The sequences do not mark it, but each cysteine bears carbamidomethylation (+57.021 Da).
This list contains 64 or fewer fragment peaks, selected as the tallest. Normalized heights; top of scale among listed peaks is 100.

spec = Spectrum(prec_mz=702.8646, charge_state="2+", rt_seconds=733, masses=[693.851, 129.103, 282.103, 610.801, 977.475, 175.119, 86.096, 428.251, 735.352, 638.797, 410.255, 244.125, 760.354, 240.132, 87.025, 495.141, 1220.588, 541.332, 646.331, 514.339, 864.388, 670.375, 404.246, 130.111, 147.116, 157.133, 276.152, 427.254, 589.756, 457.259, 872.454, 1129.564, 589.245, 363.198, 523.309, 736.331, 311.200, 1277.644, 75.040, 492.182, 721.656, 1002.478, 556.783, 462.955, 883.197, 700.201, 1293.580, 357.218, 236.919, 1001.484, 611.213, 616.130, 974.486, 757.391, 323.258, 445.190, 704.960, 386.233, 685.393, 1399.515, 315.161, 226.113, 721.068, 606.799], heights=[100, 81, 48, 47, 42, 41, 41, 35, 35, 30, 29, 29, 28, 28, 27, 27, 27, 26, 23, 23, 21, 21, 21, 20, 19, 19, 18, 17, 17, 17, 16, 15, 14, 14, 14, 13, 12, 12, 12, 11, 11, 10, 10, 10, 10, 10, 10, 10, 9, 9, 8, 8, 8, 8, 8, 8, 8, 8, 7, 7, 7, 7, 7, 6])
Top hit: LADKLESDEKEK (prob. 0.99)
Molecular formula: C59H101N15O24 | Precursor error: +0.2 ppm | Matched intensity: 47% | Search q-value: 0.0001 | Order not fixed by the main ion series: D3-K4, S7-E9, E11-K12
Fragment ions:
mz,ion
86.096,immonium L/I
129.103,y1-H2O
157.133,a2
276.152,y2
386.233,y3-H2O
404.246,y3
428.251,b4
445.190,int(LESD)
541.332,b5
556.783,b10-NH3++
610.801,y10++
646.331,y11++
670.375,b6
693.851,p-H2O++
735.352,y6
864.388,y7
977.475,y8
1001.484,b9
1129.564,b10
1220.588,y10

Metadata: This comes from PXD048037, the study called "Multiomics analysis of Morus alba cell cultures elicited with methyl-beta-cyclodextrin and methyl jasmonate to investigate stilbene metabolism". Sample: Morus alba. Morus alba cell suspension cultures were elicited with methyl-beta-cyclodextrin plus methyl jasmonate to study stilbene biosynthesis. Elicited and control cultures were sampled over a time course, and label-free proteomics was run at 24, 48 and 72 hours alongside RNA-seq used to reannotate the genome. Conditions of this sample: material: suspension culture cells; extract: total protein, phenol extraction, tryptic digest. Peptides were produced with trypsin as the protease. The fragmentation method was CID, and the measurements were made on 6550 iFunnel Q-TOF LC/MS.